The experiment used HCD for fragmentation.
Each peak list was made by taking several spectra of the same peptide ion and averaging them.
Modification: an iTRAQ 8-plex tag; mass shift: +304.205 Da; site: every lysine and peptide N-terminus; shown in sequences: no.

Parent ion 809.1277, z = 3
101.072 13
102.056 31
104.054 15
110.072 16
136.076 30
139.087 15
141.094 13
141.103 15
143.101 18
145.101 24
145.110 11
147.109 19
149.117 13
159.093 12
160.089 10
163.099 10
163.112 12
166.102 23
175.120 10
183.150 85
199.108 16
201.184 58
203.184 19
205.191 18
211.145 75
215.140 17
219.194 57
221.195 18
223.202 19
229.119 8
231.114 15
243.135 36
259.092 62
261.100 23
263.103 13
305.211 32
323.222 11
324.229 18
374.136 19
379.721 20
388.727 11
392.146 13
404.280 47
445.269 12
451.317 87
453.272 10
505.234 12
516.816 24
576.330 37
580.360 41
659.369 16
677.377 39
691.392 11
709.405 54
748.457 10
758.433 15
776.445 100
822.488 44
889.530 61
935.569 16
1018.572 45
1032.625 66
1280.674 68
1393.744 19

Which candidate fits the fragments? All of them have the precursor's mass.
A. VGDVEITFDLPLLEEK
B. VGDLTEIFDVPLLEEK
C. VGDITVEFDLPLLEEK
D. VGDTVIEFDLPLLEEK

Candidate D, VGDTVIEFDLPLLEEK. The counts of b and y ions that match are 12 for A, 10 for B, 13 for C and 15 for D.

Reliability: high, 99%
Peak annotations: 102.06: E immonium; 183.15: int(LP-CO); 211.15: int(LP); 215.14: int(IE-CO); 229.12: int(DL); 243.14: int(IE); 259.09: int(EE); 263.10: int(FD); 305.21: tag ion; 324.23: int(LPL); 374.14: int(EFD-H2O); 392.15: int(EFD); 404.28: b1; 451.32: y1; 453.27: int(PLLE); 505.23: int(IEFD); 516.82: y6++; 576.33: b3; 580.36: y2; 659.37: b4-H2O; 677.38: b4; 691.39: y3-H2O; 709.41: y3; 748.46: a5; 758.43: b5-H2O; 776.45: b5; 822.49: y4; 889.53: b6; 935.57: y5; 1018.57: b7; 1032.63: y6; 1280.67: b9; 1393.74: b10